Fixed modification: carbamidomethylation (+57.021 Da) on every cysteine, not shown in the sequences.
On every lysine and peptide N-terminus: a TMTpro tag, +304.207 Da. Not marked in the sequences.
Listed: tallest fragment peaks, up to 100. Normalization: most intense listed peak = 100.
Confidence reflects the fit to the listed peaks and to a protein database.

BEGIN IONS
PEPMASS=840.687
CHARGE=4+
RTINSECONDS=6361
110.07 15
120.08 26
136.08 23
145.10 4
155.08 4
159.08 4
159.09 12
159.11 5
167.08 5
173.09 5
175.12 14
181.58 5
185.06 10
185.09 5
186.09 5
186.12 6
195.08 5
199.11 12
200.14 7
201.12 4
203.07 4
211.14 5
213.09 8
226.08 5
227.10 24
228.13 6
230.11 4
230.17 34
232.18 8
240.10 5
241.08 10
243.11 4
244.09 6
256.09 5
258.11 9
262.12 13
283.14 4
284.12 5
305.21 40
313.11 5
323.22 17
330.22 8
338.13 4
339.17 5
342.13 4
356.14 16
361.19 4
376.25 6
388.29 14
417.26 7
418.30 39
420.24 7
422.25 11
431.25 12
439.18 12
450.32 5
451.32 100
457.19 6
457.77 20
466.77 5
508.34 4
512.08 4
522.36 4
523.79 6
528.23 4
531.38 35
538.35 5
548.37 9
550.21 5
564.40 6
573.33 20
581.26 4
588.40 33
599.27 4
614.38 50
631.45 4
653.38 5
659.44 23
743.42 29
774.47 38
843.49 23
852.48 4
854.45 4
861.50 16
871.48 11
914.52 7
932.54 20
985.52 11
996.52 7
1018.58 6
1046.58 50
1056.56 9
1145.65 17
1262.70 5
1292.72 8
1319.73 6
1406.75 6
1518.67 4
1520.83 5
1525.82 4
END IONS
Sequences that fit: {"LLGADSANVFNIQEPEETAANQEYK": "firm"}
Calculated monoisotopic mass: 3358.7178 Da | Intensity explained: 66% | Bond coverage: 17 of 24 | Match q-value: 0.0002 | Observed mass: 3358.719 Da
Peaks accounted for: 451.32 -> y1, 614.38 -> y2, 743.42 -> y3, 871.48 -> y4, 985.52 -> y5, 1056.56 -> y6, 418.30 -> b1, 531.38 -> b2, 588.40 -> b3, 659.44 -> b4, 774.47 -> b5, 861.50 -> b6, 932.54 -> b7, 1046.58 -> b8, 1145.65 -> b9, 1292.72 -> b10, 1406.75 -> b11, 854.45 -> y4-NH3, 843.49 -> b6-H2O, 914.52 -> b7-H2O, 631.45 -> a4, 1018.58 -> a8, 145.10 -> internal TA-CO, 155.08 -> internal TA-H2O, 159.08 -> internal SA, 173.09 -> internal TA, 185.06 -> internal DS-H2O, 186.09 -> internal AN, 199.11 -> internal EP-CO, 200.14 -> internal NI-CO, 203.07 -> internal DS, 227.10 -> internal EP, 228.13 -> internal NI, 230.11 -> internal QE-CO, 240.10 -> internal QE-H2O, 243.11 -> internal NQ, 244.09 -> internal GAD, 258.11 -> internal QE, 262.12 -> internal FN, 338.13 -> internal EPE-H2O, 356.14 -> internal EPE, 361.19 -> internal NVF, 457.19 -> internal PEET, 528.23 -> internal PEETA, 599.27 -> internal PEETAA, 120.08 -> immonium F, 136.08 -> immonium Y, 305.21 -> intact tag

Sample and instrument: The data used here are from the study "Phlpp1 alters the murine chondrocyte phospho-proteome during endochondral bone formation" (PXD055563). Species sampled: Mus musculus. Recorded for this sample: material: chondrocytes; extract: total protein (unenriched); fraction: 03. Proteolysis was carried out with trypsin. Instrument: Orbitrap Fusion Lumos.